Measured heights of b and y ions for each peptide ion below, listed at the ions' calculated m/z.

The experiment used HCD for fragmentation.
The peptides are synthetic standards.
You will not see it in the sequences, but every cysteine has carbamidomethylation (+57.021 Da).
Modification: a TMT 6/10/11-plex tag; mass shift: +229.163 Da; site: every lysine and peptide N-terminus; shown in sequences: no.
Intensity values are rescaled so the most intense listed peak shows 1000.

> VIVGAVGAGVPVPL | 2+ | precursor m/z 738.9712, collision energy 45
"229.155","1000" [y2]
"329.239","370" [b1]
"442.323","320" [b2]
"541.391","200" [b3]
"598.413","290" [b4]
"669.450","510" [b5]
"768.518","130" [b6]
"825.540","150" [b7]
"896.577","80" [b8]
"953.598","140" [b9]
"1052.667","10" [b10]

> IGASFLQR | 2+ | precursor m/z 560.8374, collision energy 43
"175.119","1000" [y1]
"303.178","120" [y2]
"343.254","250" [b1]
"400.276","140" [b2]
"416.262","60" [y3]
"471.313","250" [b3]
"558.345","710" [b4]
"563.330","40" [y4]
"650.362","50" [y5]
"705.413","430" [b5]
"721.399","30" [y6]
"778.421","290" [y7]
"818.497","100" [b6]

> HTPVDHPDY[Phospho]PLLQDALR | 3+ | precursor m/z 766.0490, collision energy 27
"175.119","70" [y1]
"359.240","160" [y3]
"367.229","60" [b1]
"390.216","20" [b5 2+]
"458.746","300" [b6 2+]
"468.277","70" [b2]
"474.267","30" [y4]
"564.785","250" [b8 2+]
"602.326","70" [y5]
"664.398","50" [b4]
"686.300","250" [b9 2+]
"690.832","1000" [y11 2+]
"715.410","30" [y6]
"759.361","310" [y12 2+]
"779.425","330" [b5]
"791.369","60" [b11 2+]
"816.875","40" [y13 2+]
"847.911","60" [b12 2+]
"911.940","30" [b13 2+]
"914.935","60" [y15 2+]
"916.484","390" [b6]
"925.547","220" [y8]
"969.453","140" [b14 2+]
"1004.972","30" [b15 2+]
"1061.514","20" [b16 2+]
"1168.576","80" [y9]
"1283.603","30" [y10]
"1380.656","130" [y11]

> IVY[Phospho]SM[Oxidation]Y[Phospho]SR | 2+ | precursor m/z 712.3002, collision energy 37
"175.119","580" [y1]
"262.151","320" [y2]
"343.254","1000" [b1]
"442.323","550" [b2]
"505.181","190" [y3]
"685.352","240" [b3]
"739.248","30" [y5]
"772.384","200" [b4]
"919.420","110" [b5]
"1081.346","70" [y7]

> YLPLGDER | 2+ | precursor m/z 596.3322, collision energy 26
"175.119","90" [y1]
"304.162","1000" [y2]
"393.234","70" [b1]
"506.318","150" [b2]
"686.347","80" [y6]
"716.454","40" [b4]
"773.476","20" [b5]
"799.431","40" [y7]
"888.503","820" [b6]
"1017.545","70" [b7]

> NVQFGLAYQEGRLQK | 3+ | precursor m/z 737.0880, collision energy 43
"344.213","1000" [b1]
"376.276","380" [y1]
"387.263","20" [y4 2+]
"415.774","120" [y5 2+]
"443.282","410" [b2]
"504.334","200" [y2]
"571.340","470" [b3]
"617.418","160" [y3]
"625.856","20" [y8 2+]
"661.375","30" [y9 2+]
"718.409","120" [b4]
"746.428","30" [y11 2+]
"775.430","340" [b5]
"830.541","40" [y5]
"883.991","10" [y13 2+]
"888.514","120" [b6]
"933.525","20" [y14 2+]
"959.551","110" [b7]
"1087.642","20" [y7]
"1250.673","40" [b9]
"1321.743","30" [y9]
"1491.848","30" [y11]

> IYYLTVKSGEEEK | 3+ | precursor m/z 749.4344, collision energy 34
"343.254","1000" [b1]
"376.276","846" [y1]
"505.318","231" [y2]
"506.318","539" [b2]
"632.861","385" [y7 2+]
"634.361","231" [y3]
"669.381","385" [b3]
"670.423","461" [b7 2+]
"682.395","154" [y8 2+]
"713.939","231" [b8 2+]
"732.919","385" [y9 2+]
"742.450","154" [b9 2+]
"763.404","154" [y4]
"782.465","308" [b4]
"789.461","231" [y10 2+]
"806.971","154" [b10 2+]
"820.425","231" [y5]
"870.993","308" [y11 2+]
"871.492","539" [b11 2+]
"883.513","154" [b5]
"907.457","461" [y6]
"936.014","154" [b12 2+]
"952.524","769" [y12 2+]
"982.581","77" [b6]

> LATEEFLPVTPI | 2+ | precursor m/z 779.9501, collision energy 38
"132.102","10" [y1]
"229.155","1000" [y2]
"330.202","190" [y3]
"343.254","80" [b1]
"414.291","90" [b2]
"515.339","60" [b3]
"526.324","40" [y5]
"644.382","160" [b4]
"773.424","610" [b5]
"920.493","770" [b6]
"1033.577","480" [b7]
"1130.630","30" [b8]
"1229.698","40" [b9]
"1330.746","10" [b10]

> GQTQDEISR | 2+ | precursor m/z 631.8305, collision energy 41
"175.119","560" [y1]
"262.151","150" [y2]
"287.192","200" [b1]
"375.235","320" [y3]
"415.250","290" [b2]
"504.278","770" [y4]
"516.298","150" [b3]
"619.305","100" [y5]
"644.357","170" [b4]
"747.363","40" [y6]
"759.383","1000" [b5]
"848.411","120" [y7]
"888.426","660" [b6]
"976.469","50" [y8]
"1001.510","100" [b7]

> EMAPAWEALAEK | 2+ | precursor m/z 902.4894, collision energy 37
"359.213","750" [b1]
"376.276","520" [y1]
"490.253","980" [b2]
"505.318","320" [y2]
"561.290","1000" [b3]
"576.355","430" [y3]
"622.348","10" [y9 2+]
"658.343","90" [b4]
"689.440","240" [y4]
"729.380","330" [b5]
"760.477","320" [y5]
"889.519","190" [y6]
"915.460","140" [b6]
"1044.502","220" [b7]
"1075.599","150" [y7]
"1115.539","190" [b8]
"1146.636","60" [y8]
"1228.623","120" [b9]
"1243.688","410" [y9]
"1299.661","70" [b10]
"1314.725","90" [y10]
"1428.703","50" [b11]
"1445.766","50" [y11]